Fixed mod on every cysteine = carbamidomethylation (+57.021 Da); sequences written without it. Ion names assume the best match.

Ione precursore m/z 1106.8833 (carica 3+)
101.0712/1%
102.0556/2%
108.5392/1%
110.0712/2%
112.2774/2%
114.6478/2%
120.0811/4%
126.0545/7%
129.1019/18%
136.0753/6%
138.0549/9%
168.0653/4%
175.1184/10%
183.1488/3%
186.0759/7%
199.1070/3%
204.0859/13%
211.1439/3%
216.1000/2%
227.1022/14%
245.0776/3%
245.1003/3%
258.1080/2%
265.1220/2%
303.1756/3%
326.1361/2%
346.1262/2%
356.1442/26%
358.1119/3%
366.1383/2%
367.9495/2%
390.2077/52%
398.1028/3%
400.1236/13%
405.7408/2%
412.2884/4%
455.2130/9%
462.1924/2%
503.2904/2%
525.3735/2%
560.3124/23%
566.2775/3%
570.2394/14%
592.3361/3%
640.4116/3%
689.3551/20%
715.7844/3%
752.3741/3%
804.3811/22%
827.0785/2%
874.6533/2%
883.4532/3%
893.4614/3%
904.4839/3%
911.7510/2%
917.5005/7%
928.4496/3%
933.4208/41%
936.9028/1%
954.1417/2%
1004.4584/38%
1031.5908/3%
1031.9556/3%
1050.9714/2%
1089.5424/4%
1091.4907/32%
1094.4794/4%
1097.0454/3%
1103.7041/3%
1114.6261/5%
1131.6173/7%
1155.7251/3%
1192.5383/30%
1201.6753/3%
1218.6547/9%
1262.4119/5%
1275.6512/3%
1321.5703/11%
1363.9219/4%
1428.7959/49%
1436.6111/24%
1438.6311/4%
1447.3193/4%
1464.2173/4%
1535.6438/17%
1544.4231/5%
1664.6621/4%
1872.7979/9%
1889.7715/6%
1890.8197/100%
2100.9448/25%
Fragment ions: 175.1184 [y_1] | 303.1756 [y_2] | 390.2077 [y_3] | 503.2904 [y_4] | 560.3124 [y_5] | 689.3551 [y_6] | 804.3811 [y_7] | 933.4208 [y_8] | 1004.4584 [y_9] | 1091.4907 [y_10] | 1192.5383 [y_11] | 1321.5703 [y_12] | 1436.6111 [y_13] | 1890.8197 [y_17] | 2100.9448 [y_19] | 1050.9714 [y_19 2+] | 1094.4794 [y_20 2+] | 412.2884 [b_4] | 525.3735 [b_5] | 917.5005 [b_8] | 1218.6547 [b_11] | 1428.7959 [b_13] | 1872.7979 [y_17-H2O] | 936.9028 [y_17-H2O 2+] | 183.1488 [int PL-CO] | 199.1070 [int PE-CO] | 211.1439 [int PL] | 227.1022 [int PE] | 245.0776 [int DE] | 356.1442 [int PEE] | 455.2130 [int PEEV] | 566.2775 [int PLPEE] | 570.2394 [int PEEVD] | 101.0712 [Q immonium] | 102.0556 [E immonium] | 136.0753 [Y immonium]
Peptide: ALKVLDNYLTSPLPEEVDETSAEDEGISQR - confident, 99%
Formula: C142H228N36O55 | Theoretical neutral mass: 3317.6151 Da | Error: +3.9 ppm | Matched intensity: 72% | Backbone bonds with an ion: 19 of 29 | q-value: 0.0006

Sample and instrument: Organism of origin: Mus musculus. The peptides result from digestion with trypsin. The mass spectrometer was Q Exactive.